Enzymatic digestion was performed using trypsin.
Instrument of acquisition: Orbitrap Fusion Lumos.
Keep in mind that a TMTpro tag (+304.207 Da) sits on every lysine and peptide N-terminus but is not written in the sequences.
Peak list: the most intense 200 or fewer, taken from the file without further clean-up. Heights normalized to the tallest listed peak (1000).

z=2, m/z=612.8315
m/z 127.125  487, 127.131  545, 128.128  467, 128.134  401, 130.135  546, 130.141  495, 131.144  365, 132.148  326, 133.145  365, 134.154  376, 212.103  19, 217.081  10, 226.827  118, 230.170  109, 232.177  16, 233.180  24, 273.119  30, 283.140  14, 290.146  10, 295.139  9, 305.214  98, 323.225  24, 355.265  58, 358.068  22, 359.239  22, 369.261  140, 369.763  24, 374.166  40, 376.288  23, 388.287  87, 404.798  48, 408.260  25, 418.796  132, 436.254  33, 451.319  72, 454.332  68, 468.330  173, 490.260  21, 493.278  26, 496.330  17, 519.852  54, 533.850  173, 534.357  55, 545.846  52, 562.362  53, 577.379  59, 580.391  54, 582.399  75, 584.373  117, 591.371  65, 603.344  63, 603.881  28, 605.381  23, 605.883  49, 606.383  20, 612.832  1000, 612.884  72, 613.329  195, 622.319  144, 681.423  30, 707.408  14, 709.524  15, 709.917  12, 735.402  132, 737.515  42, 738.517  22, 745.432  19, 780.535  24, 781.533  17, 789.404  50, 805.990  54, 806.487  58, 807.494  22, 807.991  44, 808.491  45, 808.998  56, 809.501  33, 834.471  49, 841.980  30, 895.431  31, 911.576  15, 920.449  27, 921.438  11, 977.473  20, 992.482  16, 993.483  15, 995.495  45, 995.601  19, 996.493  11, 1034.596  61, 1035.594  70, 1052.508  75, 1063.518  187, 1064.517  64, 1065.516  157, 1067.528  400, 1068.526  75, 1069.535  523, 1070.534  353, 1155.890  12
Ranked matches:
1. MGEIVTDR: 90%
Modified residues: only the fixed ones
Chemical formula: C45[13C]7H90N12[15N]2O17S
Calculated monoisotopic mass: 1223.6505 Da
Error: -1.6 ppm
Backbone bonds with an ion: 6 of 7
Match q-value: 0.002
Fragment assignments:
| m/z | ion |
|---|---|
| 127.125 | reporter |
| 127.131 | reporter |
| 128.128 | reporter |
| 128.134 | reporter |
| 130.135 | reporter |
| 130.141 | reporter |
| 131.144 | reporter |
| 132.148 | reporter |
| 133.145 | reporter |
| 134.154 | reporter |
| 273.119 | y2-NH3 |
| 290.146 | y2 |
| 305.214 | cleaved tag |
| 374.166 | y3-NH3 |
| 408.260 | a1 |
| 436.254 | b1 |
| 490.260 | y4 |
| 493.278 | b2 |
| 603.344 | y5 |
| 612.832 | precursor^2 |
| 613.329 | precursor^2 iso1 |
| 622.319 | b3 |
| 707.408 | a4 |
| 735.402 | b4 |
| 789.404 | y7 |
| 834.471 | b5 |